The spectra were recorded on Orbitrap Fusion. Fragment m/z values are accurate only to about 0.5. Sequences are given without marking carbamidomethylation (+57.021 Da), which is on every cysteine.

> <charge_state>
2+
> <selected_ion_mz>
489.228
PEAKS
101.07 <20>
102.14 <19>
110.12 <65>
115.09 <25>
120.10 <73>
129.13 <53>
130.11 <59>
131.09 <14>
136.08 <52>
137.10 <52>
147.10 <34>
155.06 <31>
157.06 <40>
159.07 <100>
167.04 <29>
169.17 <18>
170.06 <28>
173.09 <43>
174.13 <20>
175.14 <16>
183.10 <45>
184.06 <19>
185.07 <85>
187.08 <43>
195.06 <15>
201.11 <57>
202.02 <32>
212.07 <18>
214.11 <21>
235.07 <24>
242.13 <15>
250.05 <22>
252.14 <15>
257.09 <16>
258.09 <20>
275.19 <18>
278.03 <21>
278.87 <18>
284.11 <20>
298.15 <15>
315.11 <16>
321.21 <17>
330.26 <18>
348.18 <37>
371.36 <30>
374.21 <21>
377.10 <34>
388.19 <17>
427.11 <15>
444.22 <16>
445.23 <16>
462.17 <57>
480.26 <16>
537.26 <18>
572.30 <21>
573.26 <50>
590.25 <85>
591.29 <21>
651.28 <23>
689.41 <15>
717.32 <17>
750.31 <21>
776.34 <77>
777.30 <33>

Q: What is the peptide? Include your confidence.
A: SNWQNYR[+10.0083]
Est. probability: 0.99

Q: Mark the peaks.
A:
immonium Y	136.08
immonium W	159.07
y1-H2O	167.04
y1	185.07
y2	348.18
b3	388.19
y3-H2O	444.22
y3	462.17
precursor-H2O++	480.26
y4	590.25
y4 M+1	591.29
y5	776.34
y5 M+1	777.30

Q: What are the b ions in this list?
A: b3.

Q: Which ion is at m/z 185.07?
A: You are looking at y1 at m/z 185.07, which corresponds to the last residue (R), charge 1+.